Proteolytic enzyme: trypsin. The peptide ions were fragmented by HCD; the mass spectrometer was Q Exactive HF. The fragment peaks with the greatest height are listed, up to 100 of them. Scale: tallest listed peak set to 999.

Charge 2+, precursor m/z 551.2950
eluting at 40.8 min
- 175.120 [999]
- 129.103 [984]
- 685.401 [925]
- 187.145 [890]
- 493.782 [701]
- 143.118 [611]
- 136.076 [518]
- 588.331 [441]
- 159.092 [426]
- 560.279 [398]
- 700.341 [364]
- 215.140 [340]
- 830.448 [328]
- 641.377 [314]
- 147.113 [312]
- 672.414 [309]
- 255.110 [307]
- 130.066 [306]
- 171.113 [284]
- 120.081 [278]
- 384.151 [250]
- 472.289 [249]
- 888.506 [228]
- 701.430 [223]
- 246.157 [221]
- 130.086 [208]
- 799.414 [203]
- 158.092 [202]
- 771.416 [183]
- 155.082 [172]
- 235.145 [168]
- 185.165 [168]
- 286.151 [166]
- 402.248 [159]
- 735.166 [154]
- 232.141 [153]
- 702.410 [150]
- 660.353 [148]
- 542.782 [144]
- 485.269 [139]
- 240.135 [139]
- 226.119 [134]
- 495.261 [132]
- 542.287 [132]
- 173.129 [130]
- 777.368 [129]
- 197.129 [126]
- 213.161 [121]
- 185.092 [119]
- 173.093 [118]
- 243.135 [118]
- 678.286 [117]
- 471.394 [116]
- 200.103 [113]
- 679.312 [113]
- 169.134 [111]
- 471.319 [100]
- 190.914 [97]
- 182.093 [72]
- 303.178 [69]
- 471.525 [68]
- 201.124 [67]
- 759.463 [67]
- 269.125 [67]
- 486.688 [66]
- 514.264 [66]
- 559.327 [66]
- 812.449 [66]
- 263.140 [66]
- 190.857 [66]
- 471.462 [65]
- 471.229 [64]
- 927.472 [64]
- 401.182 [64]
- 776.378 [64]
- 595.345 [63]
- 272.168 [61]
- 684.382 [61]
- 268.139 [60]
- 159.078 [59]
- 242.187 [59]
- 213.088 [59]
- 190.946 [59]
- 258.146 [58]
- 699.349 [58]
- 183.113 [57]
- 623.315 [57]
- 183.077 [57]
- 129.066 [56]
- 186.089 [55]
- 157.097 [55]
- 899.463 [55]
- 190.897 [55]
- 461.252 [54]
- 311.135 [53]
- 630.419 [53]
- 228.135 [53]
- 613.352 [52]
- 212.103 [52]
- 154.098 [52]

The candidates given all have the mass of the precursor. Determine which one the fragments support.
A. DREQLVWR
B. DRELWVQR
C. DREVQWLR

It is B, DRELWVQR. Totals of matched b and y ions: 5 for A, 11 for B and 5 for C.

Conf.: confident
Explained peaks: 158.092: y1-NH3, 159.092: imm W, 175.120: y1, 255.110: b2-NH3, 286.151: y2-NH3, 303.178: y2, 384.151: b3-NH3, 401.182: b3, 402.248: y3, 485.269: y7-NH3++, 493.782: y7++, 514.264: b4, 542.287: precursor-H2O++, 542.782: precursor-NH3++, 588.331: y4, 684.382: y5-NH3, 700.341: b5, 771.416: a6, 799.414: b6, 812.449: y6-H2O, 830.448: y6, 927.472: b7